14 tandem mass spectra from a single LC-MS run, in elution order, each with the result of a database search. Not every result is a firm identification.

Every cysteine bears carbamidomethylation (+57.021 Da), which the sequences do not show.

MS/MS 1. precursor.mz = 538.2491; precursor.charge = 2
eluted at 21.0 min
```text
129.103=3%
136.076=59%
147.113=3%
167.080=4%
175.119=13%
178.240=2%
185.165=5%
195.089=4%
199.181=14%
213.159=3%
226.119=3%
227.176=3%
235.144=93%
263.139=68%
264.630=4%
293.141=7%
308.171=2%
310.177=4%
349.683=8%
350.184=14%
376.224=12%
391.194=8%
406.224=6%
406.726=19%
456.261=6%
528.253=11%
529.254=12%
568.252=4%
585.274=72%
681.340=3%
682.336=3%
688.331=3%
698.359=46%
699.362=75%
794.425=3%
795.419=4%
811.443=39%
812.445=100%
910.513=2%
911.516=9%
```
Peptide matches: {"QMQTNYYK": "90%"}
Molecular formula: C47H70N12O15S
Fragment annotation:
y1	147.113
y2	310.177
y5	688.331
y1-18	129.103
immonium Y	136.076

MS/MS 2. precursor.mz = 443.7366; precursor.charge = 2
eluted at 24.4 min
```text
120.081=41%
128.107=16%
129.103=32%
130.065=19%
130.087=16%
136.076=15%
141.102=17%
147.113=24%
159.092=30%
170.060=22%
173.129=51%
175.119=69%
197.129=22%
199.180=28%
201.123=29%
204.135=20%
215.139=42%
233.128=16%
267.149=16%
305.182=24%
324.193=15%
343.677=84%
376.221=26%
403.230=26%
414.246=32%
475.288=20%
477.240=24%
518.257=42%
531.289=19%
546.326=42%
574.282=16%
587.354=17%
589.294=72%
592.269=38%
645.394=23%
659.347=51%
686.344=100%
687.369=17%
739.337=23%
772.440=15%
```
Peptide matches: {"VTPADLDR": "99%"}
Molecular formula: C37H63N11O14
Fragment annotation:
y1	175.119
y3	403.230
y4	518.257
y5	589.294
y6	686.344
y6^2	343.677
b2	201.123
a2	173.129
Probably mixed in: ELVAVATGK [z=2] - y1 147.113, y2 204.135, y3 305.182, y4 376.221, y5 475.288, y6 546.326, y7 645.394

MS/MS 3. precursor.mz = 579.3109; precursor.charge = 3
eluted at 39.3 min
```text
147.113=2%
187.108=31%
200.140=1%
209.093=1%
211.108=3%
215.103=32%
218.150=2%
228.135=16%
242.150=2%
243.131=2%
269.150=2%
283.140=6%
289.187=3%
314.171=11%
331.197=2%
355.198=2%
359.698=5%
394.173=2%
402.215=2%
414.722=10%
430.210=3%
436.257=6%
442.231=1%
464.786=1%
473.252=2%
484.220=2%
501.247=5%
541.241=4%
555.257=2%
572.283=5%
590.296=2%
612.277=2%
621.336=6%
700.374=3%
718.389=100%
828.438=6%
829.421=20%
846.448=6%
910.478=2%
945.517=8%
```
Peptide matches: {"IAEGINQSHQALEIGR": "50%", "AVERTFSM[Oxidation]IKPEGVR": "10%"}
The fragments do not clearly separate these candidates.
Fragment annotation for the leading candidate:
b3	314.171
Probably mixed in: DVVQPGQFAAK [z=2] - y1 147.113, b2 215.103, y2 218.150, y3 289.187, y4 436.257, b4 442.231, y6 621.336, y7 718.389, y8 846.448, y9 945.517

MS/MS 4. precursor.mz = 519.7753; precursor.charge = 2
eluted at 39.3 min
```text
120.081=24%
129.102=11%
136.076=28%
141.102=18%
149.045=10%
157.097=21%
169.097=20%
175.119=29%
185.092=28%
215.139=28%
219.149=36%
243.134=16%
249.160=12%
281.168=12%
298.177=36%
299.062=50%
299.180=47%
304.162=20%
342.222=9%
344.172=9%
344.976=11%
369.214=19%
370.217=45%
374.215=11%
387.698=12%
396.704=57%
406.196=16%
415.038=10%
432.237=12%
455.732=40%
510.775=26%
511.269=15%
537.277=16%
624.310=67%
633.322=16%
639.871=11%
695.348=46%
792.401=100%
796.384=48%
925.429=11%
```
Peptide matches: {"VFPASYAAGR": "90%"}
Molecular formula: C48H71N13O13
Fragment annotation:
y1	175.119
y4	374.215
y5	537.277
y6	624.310
y7	695.348
y8	792.401
y8^2	396.704
y8-18^2	387.698
a2	219.149
PA-28 internal	141.102
PA internal	169.097
immonium F	120.081
immonium Y	136.076

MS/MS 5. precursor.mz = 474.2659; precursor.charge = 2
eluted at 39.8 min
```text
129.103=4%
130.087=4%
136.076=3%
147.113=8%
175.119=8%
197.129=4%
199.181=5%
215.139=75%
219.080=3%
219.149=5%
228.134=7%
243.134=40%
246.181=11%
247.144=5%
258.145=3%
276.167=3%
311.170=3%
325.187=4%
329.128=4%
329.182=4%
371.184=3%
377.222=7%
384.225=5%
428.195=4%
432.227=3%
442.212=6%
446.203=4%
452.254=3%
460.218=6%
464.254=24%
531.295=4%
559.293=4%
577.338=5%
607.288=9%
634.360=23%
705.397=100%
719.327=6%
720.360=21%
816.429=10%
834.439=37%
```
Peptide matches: {"LEAGISMVK": "99%"}
Molecular formula: C41H74N10O13S
Fragment annotation:
y1	147.113
y2	246.181
y3	377.222
y4	464.254
y5	577.338
y6	634.360
y7	705.397
y8	834.439
b2	243.134
y1-18	129.103
y1-17	130.087
y8-18	816.429
a2	215.139
SM internal	219.080
GIS internal	258.145
AGIS internal	329.182

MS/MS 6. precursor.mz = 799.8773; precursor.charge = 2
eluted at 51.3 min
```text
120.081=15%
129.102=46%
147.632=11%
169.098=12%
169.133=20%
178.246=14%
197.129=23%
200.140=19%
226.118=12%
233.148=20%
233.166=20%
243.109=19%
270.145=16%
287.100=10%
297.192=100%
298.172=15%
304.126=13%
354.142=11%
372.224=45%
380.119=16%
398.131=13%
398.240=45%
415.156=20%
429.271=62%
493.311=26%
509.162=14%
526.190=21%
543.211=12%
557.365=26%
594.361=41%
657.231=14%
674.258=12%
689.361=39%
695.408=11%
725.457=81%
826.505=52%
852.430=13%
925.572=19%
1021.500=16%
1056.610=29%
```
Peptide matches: {"FIDDQQYPGYPQK": "90%"}
Molecular formula: C74H103N17O23
Fragment annotation:
y3	372.224
y6	689.361
y7	852.430
y1-18	129.102
a2	233.166
immonium F	120.081

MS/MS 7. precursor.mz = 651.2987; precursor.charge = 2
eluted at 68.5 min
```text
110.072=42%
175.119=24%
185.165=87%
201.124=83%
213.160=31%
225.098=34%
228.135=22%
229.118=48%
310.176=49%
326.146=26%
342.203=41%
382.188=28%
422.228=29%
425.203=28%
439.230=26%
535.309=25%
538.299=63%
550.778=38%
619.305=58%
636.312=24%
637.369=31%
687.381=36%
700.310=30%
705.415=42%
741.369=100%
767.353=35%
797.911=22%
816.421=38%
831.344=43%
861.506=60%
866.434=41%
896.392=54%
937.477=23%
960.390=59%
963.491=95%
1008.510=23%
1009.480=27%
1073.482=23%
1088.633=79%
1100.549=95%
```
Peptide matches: {"DIIEMYM[Oxidation]NTR": "98%"}
Molecular formula: C54H88N14O19S2
Fragment annotation:
y1	175.119
y5	700.310
y6	831.344
y7	960.390
y8	1073.482
b2	229.118
b3	342.203
y5-64	636.312
y6-64	767.353
y7-64	896.392
y8-64	1009.480
a2	201.124
Probably mixed in: VLGGLGVAVISTSK [z=2] - b2 213.160, y4 422.228, y5 535.309, y7 705.415, y9 861.506, y12 1088.633

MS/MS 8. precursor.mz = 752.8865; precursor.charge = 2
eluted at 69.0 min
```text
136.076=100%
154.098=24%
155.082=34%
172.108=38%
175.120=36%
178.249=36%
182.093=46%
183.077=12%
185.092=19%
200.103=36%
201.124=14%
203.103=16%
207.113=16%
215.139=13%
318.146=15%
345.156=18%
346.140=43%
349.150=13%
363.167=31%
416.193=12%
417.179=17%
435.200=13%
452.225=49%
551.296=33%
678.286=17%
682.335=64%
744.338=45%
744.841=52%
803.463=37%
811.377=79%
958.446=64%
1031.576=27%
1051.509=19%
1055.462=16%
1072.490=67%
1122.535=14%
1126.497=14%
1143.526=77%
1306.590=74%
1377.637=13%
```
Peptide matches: {"AALSLAQEIEQM[Oxidation]GK": "60%"}
Fragment annotation: none made
Probably mixed in: QAYANFEMVYNR [z=2] - y1 175.120, b2 200.103, b3 363.167, y3 452.225, y4 551.296, y5 682.335, y6 811.377, y7 958.446, y8 1072.490, y9 1143.526, y10 1306.590

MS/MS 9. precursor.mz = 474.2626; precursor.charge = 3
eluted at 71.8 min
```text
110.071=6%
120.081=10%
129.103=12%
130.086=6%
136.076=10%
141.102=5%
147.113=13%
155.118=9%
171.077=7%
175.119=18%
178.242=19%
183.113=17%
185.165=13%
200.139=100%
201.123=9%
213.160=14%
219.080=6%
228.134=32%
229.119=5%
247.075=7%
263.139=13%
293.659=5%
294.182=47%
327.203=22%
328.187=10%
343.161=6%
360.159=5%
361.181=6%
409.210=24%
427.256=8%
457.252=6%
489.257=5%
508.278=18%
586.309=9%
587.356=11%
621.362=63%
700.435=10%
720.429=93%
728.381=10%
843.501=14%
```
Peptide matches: {"LTLDHLAAPWGAR": "85%"}
Molecular formula: C65H101N19O17
Fragment annotation:
y1	175.119
y4	489.257
y5	586.309
y5^2	293.659
y7	728.381
immonium H	110.071

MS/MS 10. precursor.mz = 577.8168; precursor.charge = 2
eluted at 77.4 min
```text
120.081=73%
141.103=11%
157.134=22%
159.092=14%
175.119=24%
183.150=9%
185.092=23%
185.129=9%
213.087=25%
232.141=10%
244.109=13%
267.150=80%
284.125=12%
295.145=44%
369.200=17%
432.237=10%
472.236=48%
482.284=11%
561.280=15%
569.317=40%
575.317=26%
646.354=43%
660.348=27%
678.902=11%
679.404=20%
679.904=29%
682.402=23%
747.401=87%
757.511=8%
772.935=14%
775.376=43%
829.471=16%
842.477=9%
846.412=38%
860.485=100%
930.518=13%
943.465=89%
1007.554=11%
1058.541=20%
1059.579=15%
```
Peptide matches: {"FFLTASLAER": "99%"}
Molecular formula: C54H83N13O15
Fragment annotation:
y1	175.119
y5	575.317
y6	646.354
y7	747.401
y8	860.485
y9	1007.554
b2	295.145
y8-18	842.477
a2	267.150
LA-28 internal	157.134
LA internal	185.129
immonium F	120.081
Probably mixed in: LGQGWEGATFLSLHGR [z=3] - y2 232.141, y3 369.200, y4 482.284, y5 569.317, y6 682.402, y7 829.471, y8 930.518

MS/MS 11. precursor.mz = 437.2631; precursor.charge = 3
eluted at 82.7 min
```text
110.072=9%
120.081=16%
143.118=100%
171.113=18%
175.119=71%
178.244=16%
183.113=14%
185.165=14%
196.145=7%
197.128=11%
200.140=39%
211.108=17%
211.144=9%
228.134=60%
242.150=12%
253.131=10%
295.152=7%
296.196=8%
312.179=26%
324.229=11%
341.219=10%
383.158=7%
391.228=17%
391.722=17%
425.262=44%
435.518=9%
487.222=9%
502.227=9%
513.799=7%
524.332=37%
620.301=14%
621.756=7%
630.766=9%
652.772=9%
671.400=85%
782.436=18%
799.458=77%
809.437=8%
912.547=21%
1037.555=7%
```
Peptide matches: {"GLLNIQFVIHR": "99%"}
Molecular formula: C61H100N18O14
Fragment annotation:
y1	175.119
y2	312.179
y3	425.262
y4	524.332
y5	671.400
y6	799.458
y7	912.547
y8^2	513.799
b2	171.113
y2-17	295.152
y6-17	782.436
y6-17^2	391.722
a2	143.118
LN-28 internal	200.140
LN internal	228.134
IQ internal	242.150
LLN internal	341.219
immonium H	110.072
immonium F	120.081

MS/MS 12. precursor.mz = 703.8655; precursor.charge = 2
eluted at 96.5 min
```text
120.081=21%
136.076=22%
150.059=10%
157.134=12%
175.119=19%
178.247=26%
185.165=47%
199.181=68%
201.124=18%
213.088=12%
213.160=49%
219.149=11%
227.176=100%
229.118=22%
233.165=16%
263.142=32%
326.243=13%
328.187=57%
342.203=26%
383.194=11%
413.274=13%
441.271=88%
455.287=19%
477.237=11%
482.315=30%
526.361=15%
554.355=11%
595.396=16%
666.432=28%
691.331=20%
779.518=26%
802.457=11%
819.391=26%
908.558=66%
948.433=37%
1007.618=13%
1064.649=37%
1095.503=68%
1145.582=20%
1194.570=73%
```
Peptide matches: {"IVVFEQGWWSR": "99%"}
Molecular formula: C68H95N17O16
Fragment annotation:
y1	175.119
y5	691.331
y6	819.391
y7	948.433
y8	1095.503
y9	1194.570
b2	213.160
b9	1145.582
a2	185.165
immonium F	120.081
Probably mixed in: ETLGVELALPLPR [z=2] - y5 595.396, y6 666.432, y7 779.518, y8 908.558, y10 1064.649

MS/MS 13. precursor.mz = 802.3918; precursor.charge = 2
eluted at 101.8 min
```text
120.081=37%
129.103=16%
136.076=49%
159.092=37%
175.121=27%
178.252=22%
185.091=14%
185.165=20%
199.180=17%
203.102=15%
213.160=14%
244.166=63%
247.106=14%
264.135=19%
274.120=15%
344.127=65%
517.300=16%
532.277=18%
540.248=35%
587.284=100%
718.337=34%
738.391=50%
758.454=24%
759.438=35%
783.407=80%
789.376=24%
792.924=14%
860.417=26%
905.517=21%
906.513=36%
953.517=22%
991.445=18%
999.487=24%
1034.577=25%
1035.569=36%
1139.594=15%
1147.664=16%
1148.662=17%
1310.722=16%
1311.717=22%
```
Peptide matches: {"TTFDWGIPVPMDPK": "90%"}
Molecular formula: C75H110N16O21S
Fragment annotation:
y2	244.166
y5	587.284
y7	783.407
y9	953.517
y10	1139.594
b2	203.102
y1-18	129.103
b2-18	185.091
b9-18	999.487
PMD internal	344.127
PVPMD internal	540.248
immonium F	120.081
immonium W	159.092
Probably mixed in: VLEASGAELEWEVMAAGEGAQEK [z=3] - b2 213.160, y7 718.337, y8 789.376, y9 860.417, y10 991.445

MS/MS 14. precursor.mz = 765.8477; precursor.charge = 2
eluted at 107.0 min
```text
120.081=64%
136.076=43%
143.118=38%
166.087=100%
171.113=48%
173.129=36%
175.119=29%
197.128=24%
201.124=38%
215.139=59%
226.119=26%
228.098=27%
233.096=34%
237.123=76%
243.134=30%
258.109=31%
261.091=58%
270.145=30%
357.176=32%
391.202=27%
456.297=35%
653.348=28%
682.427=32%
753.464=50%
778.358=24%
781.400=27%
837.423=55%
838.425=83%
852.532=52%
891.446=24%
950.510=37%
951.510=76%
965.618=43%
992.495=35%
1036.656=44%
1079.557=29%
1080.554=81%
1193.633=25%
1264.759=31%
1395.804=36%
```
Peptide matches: {"MEFMTLIEEMEK": "90%"}
Molecular formula: C66H107N13O22S3
Fragment annotation:
y6	778.358
y7	891.446
y8	992.495
b2	261.091
a2	233.096
immonium F	120.081

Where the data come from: The biological material was derived from Moorella thermoacetica ATCC 39073. Proteomics of the Moorella thermoacetica-CdS photosynthetic biohybrid system, aiming to clarify electron transport, CO2 fixation and energy production. Sample conditions: strain: ATCC 39073. The protease used was trypsin. The peptide ions were fragmented by HCD; the mass spectrometer was Orbitrap Fusion Lumos.